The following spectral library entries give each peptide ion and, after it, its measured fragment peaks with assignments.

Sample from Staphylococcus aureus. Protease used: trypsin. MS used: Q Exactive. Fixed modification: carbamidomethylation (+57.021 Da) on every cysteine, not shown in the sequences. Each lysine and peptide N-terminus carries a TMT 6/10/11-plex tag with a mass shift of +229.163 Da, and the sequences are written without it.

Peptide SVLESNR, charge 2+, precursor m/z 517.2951
101.071, 69
102.055, 58 imm E
110.072, 200
112.087, 84 imm R-NH3
133.061, 168
158.092, 85 y1-NH3
173.150, 48
175.119, 282 y1
176.160, 66
188.159, 54
207.124, 98
209.092, 53
213.087, 130
230.113, 528
230.170, 605 cleaved tag
235.119, 54
248.181, 67
255.108, 52
272.135, 60 y2-NH3
317.202, 155 b1
340.161, 63
342.141, 47
344.213, 148
351.558, 149
360.890, 100
373.252, 64
376.194, 159 y3
376.239, 67
376.276, 104
386.224, 48
388.276, 49 a2
401.762, 105
404.234, 261
409.778, 165
416.270, 197 b2
423.275, 104
441.302, 97
450.289, 77
458.305, 113
472.303, 59
489.323, 149
526.333, 122
529.354, 214 b3
540.331, 118
577.350, 119
597.374, 49
618.321, 65 y5
630.404, 53 a4
658.398, 267 b4
690.432, 72
717.384, 70 y6
745.428, 88 b5
804.419, 75
804.479, 54
818.550, 48
828.534, 140
846.544, 999
875.455, 137
875.517, 107
878.527, 123
913.588, 55
1008.635, 66
1015.572, 71
1016.617, 48
Probability correct: 99%

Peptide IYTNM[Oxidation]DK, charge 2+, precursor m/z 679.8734
173.150, 20
175.156, 11
188.160, 15
230.170, 331 cleaved tag
273.212, 31
292.194, 11
301.244, 17
315.259, 142 a1
320.226, 11
343.254, 169 b1
376.276, 206 y1
401.307, 10
478.323, 28 a2
491.303, 40 y2
506.318, 85 b2
574.340, 40 y3-CH4SO
579.371, 12 a3
607.365, 46 b3
611.864, 21
629.384, 13
662.366, 11
688.383, 47 y4-CH4SO
693.413, 57 a4
721.408, 40 b4
789.430, 75 y5-CH4SO
804.445, 14 b5-CH4SO
853.427, 11 y5
864.479, 11
865.462, 39
919.473, 93 b6-CH4SO
937.483, 29
952.494, 163 y6-CH4SO
983.471, 12 b6
1016.492, 23 y6
1065.578, 47
1119.595, 17
1122.603, 15
1136.615, 82
1200.610, 15
1201.622, 42
1223.705, 47
1250.714, 18
1276.730, 25
1294.741, 999
1343.716, 41
Probability correct: 99%

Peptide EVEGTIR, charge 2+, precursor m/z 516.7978
102.055, 34 imm E
110.071, 35
112.087, 109 imm R-NH3
113.071, 25
115.087, 66
116.071, 110
133.097, 21
156.113, 93
158.092, 227 y1-NH3
173.150, 31
175.119, 999 y1
186.153, 28
229.118, 34 int VE
230.170, 393 cleaved tag
248.181, 37
254.150, 27
270.108, 23 int EGT-H2O
271.176, 154 y2-NH3
288.118, 20 int EGT
288.203, 82 y2
294.165, 21
331.218, 159 a1
359.213, 351 b1
364.195, 26
369.177, 21
371.241, 19 y3-H2O
373.201, 21
376.276, 27
389.250, 26 y3
402.246, 29
411.235, 20
428.263, 27 y4-H2O
429.245, 59 y4-NH3
429.271, 29
430.286, 80 a2
446.272, 459 y4
458.281, 262 b2
485.779, 22
559.329, 85 a3
575.315, 109 y5
587.324, 407 b3
644.345, 458 b4
657.354, 20 y6-NH3
673.373, 25
674.383, 369 y6
699.387, 89
701.363, 205
717.398, 354 a5
727.382, 321 b5-H2O
743.440, 23
745.392, 859 b5
785.414, 35
803.425, 148
812.472, 82
814.456, 20
830.489, 66
831.429, 36
840.469, 53 b6-H2O
857.436, 101
858.469, 85 b6
860.447, 96
874.462, 464
988.561, 176
1014.578, 148
Probability correct: 99%

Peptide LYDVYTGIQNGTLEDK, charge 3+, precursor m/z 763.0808
101.071, 142 imm Q
110.071, 170
136.076, 493 imm Y
143.118, 132 int GI-CO
159.076, 45 int TG
171.113, 58 int GI
172.071, 33 int NG
187.144, 45 int TL-CO
215.139, 34 int TL
225.098, 49
230.081, 35
230.170, 427 cleaved tag
242.150, 49 int IQ
243.108, 67 int QN
247.107, 129
255.108, 65
282.119, 33
300.130, 32 int QNG
304.129, 35
315.259, 60 a1
338.145, 47
343.254, 149 b1
344.213, 40
366.140, 75
376.275, 708 y1
384.150, 36
457.297, 62
491.302, 522 y2
506.317, 105 b2
570.380, 105
620.344, 773 y3
683.464, 73
692.417, 54 a4
720.412, 999 b4
733.428, 437 y4
743.412, 36
754.502, 73
834.475, 140 y5
855.480, 88 a5
873.487, 66 y6-H2O
883.475, 459 b5
891.498, 233 y6
909.419, 76
940.495, 51
956.529, 33 a6
966.513, 237 b6-H2O
970.504, 40
984.522, 238 b6
987.529, 53 y7-H2O
995.537, 41
997.517, 54
1005.540, 164 y7
1023.534, 315 b7-H2O
1038.462, 59
1041.544, 688 b7
1098.563, 40
1115.588, 63 y8-H2O
1116.574, 83 y8-NH3
1126.635, 78 a8
1133.598, 53 y8
1154.629, 186 b8
1203.659, 118
1282.687, 49 b9
1525.953, 124
Probability correct: 99%

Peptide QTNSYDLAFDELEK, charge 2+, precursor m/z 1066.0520
120.081, 38 imm F
132.142, 30
173.150, 81
175.119, 29
175.156, 47
186.153, 37
188.160, 68
230.170, 999 cleaved tag
247.197, 37
313.244, 26
315.260, 25
330.234, 168 a1
330.270, 25
343.255, 27
345.196, 45
358.229, 348 b1
376.276, 541 y1
415.251, 25
431.281, 54 a2
459.277, 125 b2
477.324, 44
505.318, 189 y2
545.325, 31 a3
564.357, 26
573.319, 149 b3
614.407, 27
618.402, 188 y3
632.355, 59 a4
660.352, 118 b4
690.386, 25
727.492, 35
729.435, 64 y4-H2O
747.445, 288 y4
795.421, 73 a5
823.414, 72 b5
862.471, 120 y5
921.417, 45 b6-NH3
938.442, 512 b6
1009.542, 113 y6
1043.548, 28
1048.561, 33
1051.526, 146 b7
1080.575, 119 y7
1122.564, 119 b8
1193.661, 156 y8
1269.636, 41 b9
1308.691, 54 y9
1384.656, 95 b10
1385.659, 191
1471.744, 24 y10
1472.756, 54
1513.700, 40 b11
1514.704, 86
1558.774, 25 y11
1559.791, 69
1620.865, 26
1673.833, 49
1756.838, 78 y13-NH3
1773.851, 26
1774.871, 128
1902.943, 39
1959.938, 27
1973.970, 105
2114.095, 196
Probability correct: 99%